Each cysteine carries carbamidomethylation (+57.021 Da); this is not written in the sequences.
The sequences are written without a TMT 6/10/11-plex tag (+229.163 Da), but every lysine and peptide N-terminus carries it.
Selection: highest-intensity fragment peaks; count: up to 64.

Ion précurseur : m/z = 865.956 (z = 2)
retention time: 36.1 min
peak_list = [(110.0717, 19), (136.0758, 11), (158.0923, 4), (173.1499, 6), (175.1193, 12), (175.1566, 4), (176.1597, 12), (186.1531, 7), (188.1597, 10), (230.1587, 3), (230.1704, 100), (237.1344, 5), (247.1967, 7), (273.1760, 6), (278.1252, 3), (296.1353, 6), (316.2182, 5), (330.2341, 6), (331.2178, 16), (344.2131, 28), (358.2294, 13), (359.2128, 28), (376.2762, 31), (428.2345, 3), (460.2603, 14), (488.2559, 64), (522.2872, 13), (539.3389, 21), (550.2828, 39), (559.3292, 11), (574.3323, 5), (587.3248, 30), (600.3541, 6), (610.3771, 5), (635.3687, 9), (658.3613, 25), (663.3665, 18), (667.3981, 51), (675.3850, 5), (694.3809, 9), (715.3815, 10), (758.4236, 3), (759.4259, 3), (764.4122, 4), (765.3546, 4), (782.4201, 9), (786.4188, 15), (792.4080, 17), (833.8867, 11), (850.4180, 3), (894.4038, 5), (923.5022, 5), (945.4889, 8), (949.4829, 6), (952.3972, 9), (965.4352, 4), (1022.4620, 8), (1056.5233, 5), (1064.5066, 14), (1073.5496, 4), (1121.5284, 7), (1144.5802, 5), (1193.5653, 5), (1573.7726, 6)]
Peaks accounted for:
376.28,y1
539.34,y2
610.38,y3
667.40,y4
782.42,y5
945.49,y6
1073.55,y7
1144.58,y8
359.21,b1
488.26,b2
587.32,b3
658.36,b4
786.42,b5
949.48,b6
1064.51,b7
1121.53,b8
764.41,y5-H2O
1056.52,y7-NH3
331.22,a1
460.26,a2
559.33,a3
758.42,a5
136.08,imm. Y
230.17,whole tag
Putative peptide: EEVAQYDGAYK, probability 99%
Modifications: only the fixed ones
Theoretical neutral mass: 1729.8929 Da
Cleavages seen: 10 of 10
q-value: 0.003
From protein: Pyruvate dehydrogenase E1 component subunit beta, mitochondrial (Pdhb, Q9D051)
Residues: 58-68
Termini: one end was not made by the enzyme
Order taken from the database: none

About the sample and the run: The sample under study is from Mus musculus. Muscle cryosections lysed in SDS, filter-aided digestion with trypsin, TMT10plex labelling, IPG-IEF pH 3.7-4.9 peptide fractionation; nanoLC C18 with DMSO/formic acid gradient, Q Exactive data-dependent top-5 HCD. Conditions of this sample: strain: C57BL/6 background; material: tibialis anterior muscle; health: mixed: healthy and Duchenne muscular dystrophy models; multiplexed genotypes: wild type, mdx, mdx52 (3 mice each); fraction: IEF fraction 22. The proteins were cleaved with trypsin. Fragment spectra were generated by HCD and measured on Q Exactive.